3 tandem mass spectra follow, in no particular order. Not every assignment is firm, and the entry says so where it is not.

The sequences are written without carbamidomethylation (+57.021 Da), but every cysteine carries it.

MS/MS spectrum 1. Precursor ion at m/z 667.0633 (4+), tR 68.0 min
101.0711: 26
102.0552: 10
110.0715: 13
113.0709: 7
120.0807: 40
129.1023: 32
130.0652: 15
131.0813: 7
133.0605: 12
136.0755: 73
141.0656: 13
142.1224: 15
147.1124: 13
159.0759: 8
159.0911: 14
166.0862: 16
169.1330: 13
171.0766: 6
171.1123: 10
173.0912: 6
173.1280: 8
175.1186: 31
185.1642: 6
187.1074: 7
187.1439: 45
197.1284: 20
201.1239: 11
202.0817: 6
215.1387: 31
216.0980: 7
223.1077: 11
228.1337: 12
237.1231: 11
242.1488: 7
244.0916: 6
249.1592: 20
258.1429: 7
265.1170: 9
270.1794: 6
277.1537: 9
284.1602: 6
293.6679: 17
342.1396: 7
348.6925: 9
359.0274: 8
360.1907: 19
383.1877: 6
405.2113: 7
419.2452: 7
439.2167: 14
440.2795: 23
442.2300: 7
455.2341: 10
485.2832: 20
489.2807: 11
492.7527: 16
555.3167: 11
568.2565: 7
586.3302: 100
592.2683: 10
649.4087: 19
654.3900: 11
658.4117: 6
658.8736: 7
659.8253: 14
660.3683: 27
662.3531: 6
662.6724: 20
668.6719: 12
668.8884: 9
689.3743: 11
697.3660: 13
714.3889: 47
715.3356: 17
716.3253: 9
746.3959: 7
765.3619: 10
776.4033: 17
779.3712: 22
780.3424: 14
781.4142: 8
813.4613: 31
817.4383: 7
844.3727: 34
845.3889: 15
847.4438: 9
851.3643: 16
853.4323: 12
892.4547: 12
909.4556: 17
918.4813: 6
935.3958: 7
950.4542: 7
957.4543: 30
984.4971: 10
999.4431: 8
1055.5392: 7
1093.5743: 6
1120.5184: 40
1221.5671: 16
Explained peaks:
- 175.1186: y1
- 419.2452: y3
- 779.3712: y7
- 892.4547: y8
- 159.0759: b2
- 1055.5392: b10
- 141.0656: b2-H2O
- 455.2341: b9-NH3++
- 131.0813: a2
- 101.0711: Q immonium
- 102.0552: E immonium
- 110.0715: H immonium
- 120.0807: F immonium
Sequence: GTQSPVIKDEFCLCHLSTGDMLR selected as M+1
Probability correct: 45%
Other contenders: GTQ(deam)SPVIKDEFCLCHLSTGDMLR (confidence 20%); anything else (confidence 35%)
Neutral mass: 2664.224 Da (M+1 peak)

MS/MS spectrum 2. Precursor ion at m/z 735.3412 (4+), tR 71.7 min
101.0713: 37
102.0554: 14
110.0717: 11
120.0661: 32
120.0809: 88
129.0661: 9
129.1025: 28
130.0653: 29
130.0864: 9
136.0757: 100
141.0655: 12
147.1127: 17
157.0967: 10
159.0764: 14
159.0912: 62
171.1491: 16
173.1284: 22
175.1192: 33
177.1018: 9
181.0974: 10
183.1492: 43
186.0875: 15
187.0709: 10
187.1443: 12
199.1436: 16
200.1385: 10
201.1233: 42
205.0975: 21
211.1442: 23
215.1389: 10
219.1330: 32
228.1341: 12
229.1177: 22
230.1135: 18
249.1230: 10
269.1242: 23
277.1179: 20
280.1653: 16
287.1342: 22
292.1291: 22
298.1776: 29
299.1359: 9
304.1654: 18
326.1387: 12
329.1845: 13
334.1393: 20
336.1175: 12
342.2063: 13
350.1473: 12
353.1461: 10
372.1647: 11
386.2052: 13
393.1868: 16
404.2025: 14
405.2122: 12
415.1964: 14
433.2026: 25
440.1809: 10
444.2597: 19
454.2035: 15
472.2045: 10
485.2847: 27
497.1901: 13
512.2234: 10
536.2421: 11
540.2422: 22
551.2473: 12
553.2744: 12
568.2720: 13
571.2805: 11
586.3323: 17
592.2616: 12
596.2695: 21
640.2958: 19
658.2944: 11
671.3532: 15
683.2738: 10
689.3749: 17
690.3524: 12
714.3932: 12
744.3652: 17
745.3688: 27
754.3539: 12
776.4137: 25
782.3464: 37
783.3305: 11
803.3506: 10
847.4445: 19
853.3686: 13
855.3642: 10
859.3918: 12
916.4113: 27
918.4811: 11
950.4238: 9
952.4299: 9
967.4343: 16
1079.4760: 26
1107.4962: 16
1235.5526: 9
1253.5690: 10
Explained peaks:
- 147.1127: y1
- 744.3652: y8
- 859.3918: y9
- 287.1342: y9+++
- 916.4113: y10
- 1079.4760: y11
- 540.2422: y11++
- 640.2958: y13++
- 745.3688: y15++
- 336.1175: b3
- 1253.5690: b24++
- 129.1025: y1-H2O
- 130.0864: y1-NH3
- 200.1385: y2-H2O
- 201.1233: y2-NH3
- 280.1653: int. PLS-H2O
- 298.1776: int. PLS
- 101.0713: Q immonium
- 110.0717: H immonium
- 136.0757: Y immonium
- 159.0912: W immonium
Sequence: GDYQPASDATSGWLPLSLYGN(deam)SHSAGSAK
Probability correct: 90%
Modifications: deamidation on N21; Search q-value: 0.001; Neutral mass: 2937.336 Da

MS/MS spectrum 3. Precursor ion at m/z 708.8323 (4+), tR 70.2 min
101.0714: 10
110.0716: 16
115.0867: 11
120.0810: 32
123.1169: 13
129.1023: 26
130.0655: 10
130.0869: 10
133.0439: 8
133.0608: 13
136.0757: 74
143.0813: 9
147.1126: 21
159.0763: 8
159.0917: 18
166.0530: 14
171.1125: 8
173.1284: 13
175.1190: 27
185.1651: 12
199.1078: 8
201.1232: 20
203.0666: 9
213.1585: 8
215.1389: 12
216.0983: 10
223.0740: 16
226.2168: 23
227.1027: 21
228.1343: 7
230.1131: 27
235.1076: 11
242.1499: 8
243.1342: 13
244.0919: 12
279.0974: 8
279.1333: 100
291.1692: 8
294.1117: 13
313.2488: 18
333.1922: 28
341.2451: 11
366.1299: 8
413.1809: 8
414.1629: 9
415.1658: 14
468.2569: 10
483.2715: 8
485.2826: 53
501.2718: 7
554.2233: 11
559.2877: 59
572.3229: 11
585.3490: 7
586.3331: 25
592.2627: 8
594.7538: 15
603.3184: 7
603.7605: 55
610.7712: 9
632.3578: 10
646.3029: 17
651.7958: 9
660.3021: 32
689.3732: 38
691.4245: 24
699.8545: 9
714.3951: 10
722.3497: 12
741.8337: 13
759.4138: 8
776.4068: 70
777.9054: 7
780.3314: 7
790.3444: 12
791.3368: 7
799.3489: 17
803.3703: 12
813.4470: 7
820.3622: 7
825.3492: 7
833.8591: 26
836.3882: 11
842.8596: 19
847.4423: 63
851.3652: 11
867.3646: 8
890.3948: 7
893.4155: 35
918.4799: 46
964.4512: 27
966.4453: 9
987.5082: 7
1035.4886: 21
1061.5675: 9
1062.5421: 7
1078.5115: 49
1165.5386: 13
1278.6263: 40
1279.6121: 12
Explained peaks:
- 147.1126: y1
- 333.1922: y2
- 559.2877: y4
- 722.3497: y5
- 836.3882: y6
- 893.4155: y7
- 964.4512: y8
- 1035.4886: y9
- 791.3368: b8
- 603.7605: b12++
- 660.3021: b13++
- 741.8337: b14++
- 799.3489: b15++
- 842.8596: b16++
- 130.0869: y1-NH3
- 594.7538: b12-H2O++
- 790.3444: b15-H2O++
- 833.8591: b16-H2O++
- 890.3948: b17-H2O++
- 129.1023: a2
- 216.0983: int. GGT
- 366.1299: int. YDS
- 413.1809: int. PEW
- 101.0714: Q immonium
- 110.0716: H immonium
- 136.0757: Y immonium
- 159.0917: W immonium
Sequence: VGGTN(deam)HSHATQDLYDSIAAGNYPEWK
Probability correct: 85%
Other contenders: anything else (confidence 15%)
Modifications: deamidation on N5; Neutral mass: 2831.300 Da

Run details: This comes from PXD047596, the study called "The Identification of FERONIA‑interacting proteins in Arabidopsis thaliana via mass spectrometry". The sample was taken from Arabidopsis thaliana. The study aims to identify proteins that interact with the receptor-like kinase FERONIA in Arabidopsis thaliana. Proteins were immunoprecipitated from FER-GFP transgenic plants and compared with a GFP control pull-down by mass spectrometry. The proteins underwent trypsin digestion. The instrument was Q Exactive HF-X, and the fragmentation method was HCD.